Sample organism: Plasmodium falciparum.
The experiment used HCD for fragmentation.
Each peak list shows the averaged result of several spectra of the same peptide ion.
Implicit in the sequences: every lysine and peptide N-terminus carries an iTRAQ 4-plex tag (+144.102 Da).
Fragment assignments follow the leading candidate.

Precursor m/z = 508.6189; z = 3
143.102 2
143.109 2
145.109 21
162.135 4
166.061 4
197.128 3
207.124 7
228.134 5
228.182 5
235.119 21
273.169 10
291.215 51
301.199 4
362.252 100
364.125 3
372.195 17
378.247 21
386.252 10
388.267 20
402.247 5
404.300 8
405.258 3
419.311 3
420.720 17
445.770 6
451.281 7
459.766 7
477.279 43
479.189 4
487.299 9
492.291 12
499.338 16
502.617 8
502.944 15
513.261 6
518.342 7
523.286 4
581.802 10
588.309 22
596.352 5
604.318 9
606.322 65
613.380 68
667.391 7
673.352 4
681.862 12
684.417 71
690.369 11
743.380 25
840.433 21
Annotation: 362.25 y2; 684.42 b5; 613.38 b4; 606.32 y4; 291.22 y1; 477.28 y3; 743.38 y5; 588.31 y4-H2O; 840.43 y6; 235.12 internal PH; 145.11 intact tag; 372.20 y5^2; 420.72 y6^2; 499.34 b3; 502.94 p-NH3^3; 581.80 b9^2; 386.25 b2; 273.17 b1; 502.62 p-H2O^3; 207.12 internal PH-CO; 667.39 b5-NH3; 459.77 b7^2; 513.26 y8^2; 596.35 b4-NH3; 228.13 internal LN; 479.19 internal PHED
Putative IDs: {"QLLNAPHEDAK": "secure, 99%"}
Modified residues: only the fixed ones
Calculated mass: 1522.8347 Da